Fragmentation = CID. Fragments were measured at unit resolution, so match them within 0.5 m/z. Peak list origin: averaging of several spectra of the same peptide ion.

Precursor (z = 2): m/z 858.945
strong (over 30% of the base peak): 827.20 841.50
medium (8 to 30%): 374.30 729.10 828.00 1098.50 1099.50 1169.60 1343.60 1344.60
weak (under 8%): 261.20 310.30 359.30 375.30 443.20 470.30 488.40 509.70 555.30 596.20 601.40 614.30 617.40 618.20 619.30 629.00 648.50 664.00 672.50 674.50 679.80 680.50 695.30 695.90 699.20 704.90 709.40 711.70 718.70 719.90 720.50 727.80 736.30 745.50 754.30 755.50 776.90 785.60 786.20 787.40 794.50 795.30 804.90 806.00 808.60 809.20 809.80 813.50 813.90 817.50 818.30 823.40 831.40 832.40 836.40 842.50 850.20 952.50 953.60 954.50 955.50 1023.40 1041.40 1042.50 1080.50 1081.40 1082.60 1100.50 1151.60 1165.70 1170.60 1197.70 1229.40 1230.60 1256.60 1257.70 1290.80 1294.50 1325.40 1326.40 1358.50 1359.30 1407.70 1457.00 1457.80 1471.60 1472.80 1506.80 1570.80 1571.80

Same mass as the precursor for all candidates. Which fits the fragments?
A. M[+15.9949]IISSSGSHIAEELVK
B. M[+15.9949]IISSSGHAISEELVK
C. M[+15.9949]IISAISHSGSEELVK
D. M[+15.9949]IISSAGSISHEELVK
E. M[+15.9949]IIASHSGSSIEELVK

The answer is M[+15.9949]IISSAGSISHEELVK, option D.

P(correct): 0.99
Explained peaks: y3 359.30, b3 374.30, b3 M+1 375.30, y4 488.40, b6-18 601.40, y5 617.40, y12^2 629.00, y13^2 672.50, y14^2 729.10, y6 754.30, y15^2 785.60, y7-18 823.40, y7 841.50, y7 M+1 842.50, y8 954.50, y8 M+1 955.50, y9-18 1023.40, y9 1041.40, y9 M+1 1042.50, y10 1098.50, y10 M+1 1099.50, y11 1169.60, y11 M+1 1170.60, b12 1229.40, b12 M+1 1230.60, y12 1256.60, y12 M+1 1257.70, y13 1343.60, y13 M+1 1344.60, b13 1358.50, b14 1471.60, b15 1570.80, b15 M+1 1571.80